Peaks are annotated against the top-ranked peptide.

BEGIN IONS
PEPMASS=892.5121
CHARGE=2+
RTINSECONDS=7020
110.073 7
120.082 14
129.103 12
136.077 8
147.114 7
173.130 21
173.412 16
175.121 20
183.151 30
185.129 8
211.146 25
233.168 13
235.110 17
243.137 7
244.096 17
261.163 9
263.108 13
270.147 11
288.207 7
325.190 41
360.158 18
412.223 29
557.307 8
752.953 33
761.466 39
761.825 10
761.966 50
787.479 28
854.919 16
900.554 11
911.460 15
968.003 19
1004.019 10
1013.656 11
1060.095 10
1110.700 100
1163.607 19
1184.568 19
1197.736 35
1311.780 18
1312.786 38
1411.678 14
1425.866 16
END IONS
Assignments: 120.082 [Imm-F], 175.121 [y1], 183.151 [internal PL-CO], 185.129 [internal AI], 211.146 [internal PL], 235.110 [a2], 243.137 [internal IE], 263.108 [b2], 288.207 [y2], 325.190 [internal PLN], 360.158 [b3], 412.223 [internal PLNS], 752.953 [y14-NH3++], 761.466 [y14++], 761.966 [y14++ iso1], 787.479 [y7], 900.554 [y8], 1013.656 [y9], 1110.700 [y10], 1197.736 [y11], 1311.780 [y12]
Putative peptide: DFPLNSPIISAIEVIR - 0.99
PTMs: none | Chemical formula: C82H134N20O24 | Mass error: +12.1 ppm | Explained intensity: 64% | Cleavages seen: 10 of 15 | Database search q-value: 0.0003 | Precursor neutral mass: 1783.010 Da | Residues whose order the peaks leave open: D1-F2, S10-V14

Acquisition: The proteins had been digested by trypsin. Tandem mass spectra were obtained on Orbitrap Fusion by means of HCD fragmentation.